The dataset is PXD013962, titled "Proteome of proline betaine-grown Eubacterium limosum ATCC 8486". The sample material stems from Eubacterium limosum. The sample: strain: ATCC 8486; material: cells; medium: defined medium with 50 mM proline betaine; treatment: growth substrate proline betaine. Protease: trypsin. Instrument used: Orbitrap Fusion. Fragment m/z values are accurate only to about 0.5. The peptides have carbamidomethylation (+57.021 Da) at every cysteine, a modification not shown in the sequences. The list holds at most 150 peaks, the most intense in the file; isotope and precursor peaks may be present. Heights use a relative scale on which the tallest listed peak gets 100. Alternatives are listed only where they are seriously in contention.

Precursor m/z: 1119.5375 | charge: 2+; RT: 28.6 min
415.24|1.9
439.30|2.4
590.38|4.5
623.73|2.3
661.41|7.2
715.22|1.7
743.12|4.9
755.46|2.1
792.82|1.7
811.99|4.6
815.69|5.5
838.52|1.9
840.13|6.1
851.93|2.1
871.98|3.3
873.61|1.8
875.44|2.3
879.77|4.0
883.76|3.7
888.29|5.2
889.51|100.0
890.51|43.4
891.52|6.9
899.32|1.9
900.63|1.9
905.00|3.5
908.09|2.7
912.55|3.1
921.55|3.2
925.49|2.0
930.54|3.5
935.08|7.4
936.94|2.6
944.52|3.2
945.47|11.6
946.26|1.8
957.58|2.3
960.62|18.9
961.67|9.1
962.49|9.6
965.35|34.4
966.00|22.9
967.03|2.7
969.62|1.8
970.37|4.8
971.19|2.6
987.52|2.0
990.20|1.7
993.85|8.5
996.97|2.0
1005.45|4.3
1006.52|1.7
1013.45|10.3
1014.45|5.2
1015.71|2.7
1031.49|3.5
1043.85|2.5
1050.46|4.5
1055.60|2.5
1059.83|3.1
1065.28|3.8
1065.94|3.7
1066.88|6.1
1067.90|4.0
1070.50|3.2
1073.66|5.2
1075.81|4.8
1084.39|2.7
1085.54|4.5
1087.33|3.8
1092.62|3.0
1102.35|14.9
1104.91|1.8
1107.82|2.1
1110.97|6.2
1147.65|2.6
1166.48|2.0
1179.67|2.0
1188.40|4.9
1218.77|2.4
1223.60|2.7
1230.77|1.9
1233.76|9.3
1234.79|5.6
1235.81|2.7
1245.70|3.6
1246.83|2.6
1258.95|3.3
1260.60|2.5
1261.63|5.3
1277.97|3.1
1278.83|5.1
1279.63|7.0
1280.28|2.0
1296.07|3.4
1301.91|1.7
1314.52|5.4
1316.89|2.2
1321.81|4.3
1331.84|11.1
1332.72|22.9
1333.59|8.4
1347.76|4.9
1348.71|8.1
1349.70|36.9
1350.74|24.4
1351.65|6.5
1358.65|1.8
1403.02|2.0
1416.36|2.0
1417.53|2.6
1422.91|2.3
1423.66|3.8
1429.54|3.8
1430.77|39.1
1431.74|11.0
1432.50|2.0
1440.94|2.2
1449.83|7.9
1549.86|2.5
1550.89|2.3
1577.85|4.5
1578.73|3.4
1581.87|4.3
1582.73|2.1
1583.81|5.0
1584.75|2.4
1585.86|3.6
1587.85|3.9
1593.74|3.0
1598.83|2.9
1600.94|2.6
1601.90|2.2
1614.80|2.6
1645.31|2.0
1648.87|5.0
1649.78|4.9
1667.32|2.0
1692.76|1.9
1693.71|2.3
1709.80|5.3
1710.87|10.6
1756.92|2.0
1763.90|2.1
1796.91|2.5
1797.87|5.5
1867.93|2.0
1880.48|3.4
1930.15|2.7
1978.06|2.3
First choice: VISAASCTTNCLAPMADTLNK 90%
Chemical formula: C91H156N26O33S3
Mass error: +5.1 ppm
Bonds covered: 12 of 20
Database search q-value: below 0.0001
Order taken from the database: V1-I2, S3-A5, C7-T9, P14-M15, T18-L19, N20-K21
Matched peaks: 889.51 [y8], 890.51 [y8 M+1], 1430.77 [y13-H2O], 1349.70 [b13], 1350.74 [b13 M+1], 1332.72 [b13-NH3], 960.62 [y9], 1013.45 [y19++], 1233.76 [y11], 961.67 [y9 M+1], 1333.59 [b13-NH3 M+1], 891.52 [b9], 1234.79 [y11 M+1], 1261.63 [b12-NH3], 1709.80 [y15], 1073.66 [y10], 1648.87 [b16], 1347.76 [y12], 1649.78 [b16 M+1], 590.38 [y5], 1577.85 [b15], 1005.45 [b10], 1578.73 [b15 M+1], 1147.65 [b11-H2O], 1260.60 [b12-H2O], 1796.91 [y16], 1055.60 [y10-H2O], 1978.06 [b19], 1763.90 [b17], 987.52 [b10-H2O], 1006.52 [b10 M+1]